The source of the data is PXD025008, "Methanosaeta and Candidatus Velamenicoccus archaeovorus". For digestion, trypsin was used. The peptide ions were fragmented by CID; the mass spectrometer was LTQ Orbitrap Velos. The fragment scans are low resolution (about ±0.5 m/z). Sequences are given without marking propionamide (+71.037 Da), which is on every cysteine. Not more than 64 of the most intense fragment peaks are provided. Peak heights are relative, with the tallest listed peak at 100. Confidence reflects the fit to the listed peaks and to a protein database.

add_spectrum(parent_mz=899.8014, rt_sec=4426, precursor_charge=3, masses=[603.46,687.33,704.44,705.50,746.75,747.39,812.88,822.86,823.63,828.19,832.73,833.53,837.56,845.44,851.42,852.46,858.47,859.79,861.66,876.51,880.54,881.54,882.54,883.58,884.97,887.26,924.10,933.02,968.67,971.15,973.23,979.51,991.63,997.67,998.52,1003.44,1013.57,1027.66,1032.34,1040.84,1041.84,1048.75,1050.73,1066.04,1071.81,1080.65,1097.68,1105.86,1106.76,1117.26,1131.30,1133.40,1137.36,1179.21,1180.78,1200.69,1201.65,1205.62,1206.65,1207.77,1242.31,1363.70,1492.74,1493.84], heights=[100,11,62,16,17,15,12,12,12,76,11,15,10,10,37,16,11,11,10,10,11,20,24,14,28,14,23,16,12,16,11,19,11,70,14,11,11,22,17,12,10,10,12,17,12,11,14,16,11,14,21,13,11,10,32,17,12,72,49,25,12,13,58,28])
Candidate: IAVGFNLDKIEYEPEQFPGLVYR (confidence 99%)
PTMs: none | Calculated mass: 2696.3850 Da | Mass error: -1.0 ppm | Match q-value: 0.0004 | Precursor neutral mass: 2696.382 Da | Order not fixed by the main ion series: I1-G4, L7-E11, P14-E15, P18-L20, Y22-R23
Ions assigned: 603.46 -> y10 2+, 704.44 -> y6, 705.50 -> y6 13C, 851.42 -> y7, 852.46 -> y7 13C, 924.10 -> b16 2+, 979.51 -> y8, 997.67 -> b17 2+, 1048.75 -> y17 2+, 1105.86 -> y18 2+, 1131.30 -> b20 2+, 1179.21 -> y19 2+, 1180.78 -> b21 2+, 1200.69 -> b11, 1201.65 -> b11 13C, 1205.62 -> y10, 1206.65 -> y10 13C, 1363.70 -> b12, 1492.74 -> b13, 1493.84 -> b13 13C